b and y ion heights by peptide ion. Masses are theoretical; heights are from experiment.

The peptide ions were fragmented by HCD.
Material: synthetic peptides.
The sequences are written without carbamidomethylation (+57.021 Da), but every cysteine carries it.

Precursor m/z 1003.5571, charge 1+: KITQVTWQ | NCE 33
BEGIN PEAKS
147.0764 29 [y1]
242.1863 16 [b2]
333.1557 51 [y2]
343.2340 26 [b3]
434.2034 28 [y3]
471.2926 39 [b4]
533.2719 7 [y4]
570.3610 100 [b5]
661.3304 7 [y5]
671.4086 75 [b6]
762.3781 6 [y6]
857.4880 71 [b7]
END PEAKS

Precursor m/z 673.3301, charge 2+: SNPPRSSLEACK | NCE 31
BEGIN PEAKS
147.1128 27 [y1]
202.0822 29 [b2]
307.1435 46 [y2]
378.1806 27 [y3]
484.7434 4 [b9^2+]
507.2232 6 [y4]
520.2620 3 [b10^2+]
552.2889 4 [b5]
572.7926 100 [y10^2+]
600.2773 7 [b11^2+]
620.3073 3 [y5]
629.8141 9 [y11^2+]
726.3529 4 [b7]
839.4370 11 [b8]
968.4796 45 [b9]
1039.5167 46 [b10]
1047.5251 14 [y9]
1144.5779 26 [y10]
1199.5474 21 [b11]
END PEAKS

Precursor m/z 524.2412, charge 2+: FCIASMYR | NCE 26
BEGIN PEAKS
175.1190 3 [y1]
308.1064 64 [b2]
338.1823 3 [y2]
421.1904 10 [b3]
450.7069 11 [y7^2+]
469.2228 4 [y3]
492.2275 2 [b4]
556.2548 23 [y4]
627.2919 72 [y5]
740.3760 100 [y6]
900.4066 13 [y7]
END PEAKS

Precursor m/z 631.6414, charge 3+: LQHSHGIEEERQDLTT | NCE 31
BEGIN PEAKS
120.0655 64 [y1]
221.1132 36 [y2]
242.1499 18 [b2]
302.1535 2 [b5^2+]
330.6642 9 [b6^2+]
379.2088 14 [b3]
387.2063 12 [b7^2+]
451.7276 9 [b8^2+]
466.2408 6 [b4]
496.2382 1 [y8^2+]
516.2489 3 [b9^2+]
577.2828 4 [y5]
603.2997 6 [b5]
658.8207 3 [b11^2+]
714.3417 2 [y12^2+]
722.8500 3 [b12^2+]
733.3839 3 [y6]
757.8577 12 [y13^2+]
773.4053 5 [b7]
780.3635 100 [b13^2+]
826.3871 17 [y14^2+]
836.9055 73 [b14^2+]
862.4265 4 [y7]
887.4294 25 [b15^2+]
902.4479 2 [b8]
991.4691 5 [y8]
1120.5117 6 [y9]
1160.5331 1 [b10]
1290.6172 3 [y11]
END PEAKS

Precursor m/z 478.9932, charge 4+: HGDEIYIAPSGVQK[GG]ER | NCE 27
BEGIN PEAKS
175.1190 5 [y1]
195.0876 2 [b2]
304.1616 4 [y2]
310.1146 3 [b3]
337.6826 1 [y4^2+]
338.8491 5 [y8^3+]
358.1559 3 [b6^2+]
387.2169 2 [y5^2+]
414.6980 1 [b7^2+]
439.1572 27 [b4]
454.5772 1 [y11^3+]
459.2436 4 [y7^2+]
507.7700 100 [y8^2+]
537.2705 2 [b14^3+]
543.2885 41 [y9^2+]
546.2994 10 [y3]
552.2413 54 [b5]
599.8306 3 [y10^2+]
674.3580 13 [y4]
681.3622 2 [y11^2+]
715.3046 41 [b6]
773.4265 4 [y5]
828.3887 10 [b7]
830.4479 11 [y6]
899.4258 3 [b8]
917.4799 16 [y7]
1014.5327 9 [y8]
1085.5698 2 [y9]
END PEAKS

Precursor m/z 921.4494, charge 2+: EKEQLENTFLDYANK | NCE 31
BEGIN PEAKS
147.1128 28 [y1]
258.1448 33 [b2]
261.1557 90 [y2]
332.1928 63 [y3]
387.1874 54 [b3]
495.2562 100 [y4]
610.2831 73 [y5]
628.3301 13 [b5]
723.3672 44 [y6]
757.3727 12 [b6]
870.4356 42 [y7]
871.4156 22 [b7]
971.4833 41 [y8]
972.4633 16 [b8]
1085.5262 54 [y9]
1214.5688 91 [y10]
1327.6528 57 [y11]
1347.6427 31 [b11]
1455.7114 22 [y12]
1584.7540 43 [y13]
END PEAKS

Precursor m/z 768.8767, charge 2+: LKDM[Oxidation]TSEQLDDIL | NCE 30
BEGIN PEAKS
132.1019 12 [y1]
242.1863 13 [b2]
245.1860 32 [y2]
357.2133 4 [b3]
475.2184 23 [b8^2+]
504.2487 9 [b4]
531.7604 11 [b9^2+]
589.2739 14 [b10^2+]
605.2963 13 [b5]
646.7874 45 [b11^2+]
692.3284 9 [b6]
821.3710 26 [b7]
949.4295 55 [b8]
1062.5135 16 [b9]
1177.5405 14 [b10]
1292.5675 100 [b11]
1405.6515 4 [b12]
END PEAKS

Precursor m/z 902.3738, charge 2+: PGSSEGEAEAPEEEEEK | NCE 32
BEGIN PEAKS
147.1128 11 [y1]
155.0815 11 [b2]
242.1135 17 [b3]
276.1554 15 [y2]
329.1456 10 [b4]
405.1980 10 [y3]
458.1881 25 [b5]
515.2096 4 [b6]
534.2406 15 [y4]
644.2522 27 [b7]
663.2832 13 [y5]
715.2893 22 [b8]
792.3257 4 [y6]
844.3319 30 [b9]
889.3785 100 [y7]
915.3690 47 [b10]
960.4156 54 [y8]
1012.4218 2 [b11]
1089.4583 25 [y9]
1141.4644 5 [b12]
1160.4954 37 [y10]
1270.5070 5 [b13]
1289.5380 8 [y11]
1346.5594 28 [y12]
1399.5496 4 [b14]
1475.6021 6 [y13]
1528.5922 3 [b15]
1562.6340 4 [y14]
1649.6660 2 [y15]
1706.6875 2 [y16]
END PEAKS

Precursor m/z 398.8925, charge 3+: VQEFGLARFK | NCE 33
BEGIN PEAKS
147.1128 12 [y1]
228.1343 9 [b2]
261.1634 2 [y4^2+]
294.1812 8 [y2]
317.7054 6 [y5^2+]
346.2161 15 [y6^2+]
357.1768 3 [b3]
419.7503 15 [y7^2+]
450.2823 13 [y3]
521.3195 69 [y4]
634.4035 23 [y5]
691.4250 100 [y6]
838.4934 42 [y7]
967.5359 5 [y8]
END PEAKS

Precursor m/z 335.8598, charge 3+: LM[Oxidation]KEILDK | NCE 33
BEGIN PEAKS
147.1128 67 [y1]
188.1155 1 [y3^2+]
195.1145 9 [b3^2+]
259.6358 2 [b4^2+]
261.1267 11 [b2]
262.1397 100 [y2]
373.2263 4 [y6^2+]
375.2238 48 [y3]
389.2217 6 [b3]
446.7440 3 [y7^2+]
488.3079 17 [y4]
518.2643 18 [b4]
617.3505 21 [y5]
631.3484 3 [b5]
745.4454 5 [y6]
END PEAKS